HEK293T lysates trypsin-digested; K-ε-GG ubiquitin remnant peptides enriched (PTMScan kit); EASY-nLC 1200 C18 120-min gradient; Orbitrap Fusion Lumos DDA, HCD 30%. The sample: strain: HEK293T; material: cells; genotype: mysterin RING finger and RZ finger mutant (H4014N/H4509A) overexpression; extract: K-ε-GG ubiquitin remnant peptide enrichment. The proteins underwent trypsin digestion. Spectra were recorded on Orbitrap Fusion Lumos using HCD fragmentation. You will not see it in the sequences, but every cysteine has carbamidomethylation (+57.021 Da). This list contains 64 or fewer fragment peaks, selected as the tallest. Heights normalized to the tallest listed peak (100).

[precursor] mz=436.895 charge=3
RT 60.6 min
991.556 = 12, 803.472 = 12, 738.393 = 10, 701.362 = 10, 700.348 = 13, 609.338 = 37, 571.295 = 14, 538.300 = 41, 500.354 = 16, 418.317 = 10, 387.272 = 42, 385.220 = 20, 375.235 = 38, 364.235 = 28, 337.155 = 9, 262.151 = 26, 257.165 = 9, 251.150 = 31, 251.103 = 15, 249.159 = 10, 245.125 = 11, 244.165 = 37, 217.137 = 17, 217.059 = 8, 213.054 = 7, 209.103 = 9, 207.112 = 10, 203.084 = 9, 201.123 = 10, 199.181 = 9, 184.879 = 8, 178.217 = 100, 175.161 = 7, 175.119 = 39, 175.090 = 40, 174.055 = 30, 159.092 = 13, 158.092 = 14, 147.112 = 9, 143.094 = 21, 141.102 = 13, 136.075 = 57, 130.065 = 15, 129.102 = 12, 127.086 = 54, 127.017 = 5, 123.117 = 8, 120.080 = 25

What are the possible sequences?
K[GG]AAWEAYLSR
Match probability: 0.99

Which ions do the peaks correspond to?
{"y1": 175.12, "y2": 262.15, "y3": 375.24, "y4": 538.30, "y5": 609.34, "b3": 385.22, "b4": 571.30, "b5": 700.35, "y1-NH3": 158.09, "y2-NH3": 245.13, "immonium Y": 136.08, "immonium W": 159.09}

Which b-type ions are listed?
b3, b4 and b5.